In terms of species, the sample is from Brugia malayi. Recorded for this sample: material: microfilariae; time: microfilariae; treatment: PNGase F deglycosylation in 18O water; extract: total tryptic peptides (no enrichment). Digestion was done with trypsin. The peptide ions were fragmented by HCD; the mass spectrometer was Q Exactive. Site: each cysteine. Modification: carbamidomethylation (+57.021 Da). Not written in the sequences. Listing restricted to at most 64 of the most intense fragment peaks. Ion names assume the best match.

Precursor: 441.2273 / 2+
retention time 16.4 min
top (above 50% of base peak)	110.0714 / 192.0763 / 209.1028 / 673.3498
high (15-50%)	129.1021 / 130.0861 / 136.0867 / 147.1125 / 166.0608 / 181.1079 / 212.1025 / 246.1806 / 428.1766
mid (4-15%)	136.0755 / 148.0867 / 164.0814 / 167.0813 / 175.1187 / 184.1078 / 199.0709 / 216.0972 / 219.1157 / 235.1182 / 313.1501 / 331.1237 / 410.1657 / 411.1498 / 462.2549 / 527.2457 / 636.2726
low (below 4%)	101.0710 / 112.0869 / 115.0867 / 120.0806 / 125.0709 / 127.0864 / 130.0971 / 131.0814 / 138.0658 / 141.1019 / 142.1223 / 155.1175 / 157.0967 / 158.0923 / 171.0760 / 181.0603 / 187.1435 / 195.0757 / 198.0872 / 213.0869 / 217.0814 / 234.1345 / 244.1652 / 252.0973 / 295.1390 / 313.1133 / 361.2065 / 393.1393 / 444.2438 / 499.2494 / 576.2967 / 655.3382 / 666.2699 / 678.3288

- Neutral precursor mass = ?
  Neutral mass = 2 × (m/z − 1.00728) = 880.440 Da.

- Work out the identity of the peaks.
  147.11	y1 +K
246.18	y2 +V
361.21	y3 +D
462.25	y4 +T
576.30	y5 +N
673.35	y6 +P
209.10	b2 +AH
636.27	b6
129.10	y1-H2O
130.09	y1-NH3
444.24	y4-H2O
655.34	y6-H2O
181.11	a2
184.11	internal PN-CO
198.09	internal NT-H2O
199.07	internal TD-H2O
212.10	internal PN
216.10	internal NT
217.08	internal TD
235.12	internal HP
295.14	internal PNT-H2O
313.11	internal NTD-H2O
313.15	internal PNT
331.12	internal NTD
428.18	internal PNTD
527.25	internal PNTDV
110.07	H immonium

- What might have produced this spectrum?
  AHPNTDVK, almost certain, 99%

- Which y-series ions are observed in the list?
  y1, y2, y3, y4, y5 and y6.

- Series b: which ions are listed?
  b2 and b6.

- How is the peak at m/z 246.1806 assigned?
  It is y2 at m/z 246.1806: the last 2 residues (VK), charge 1+.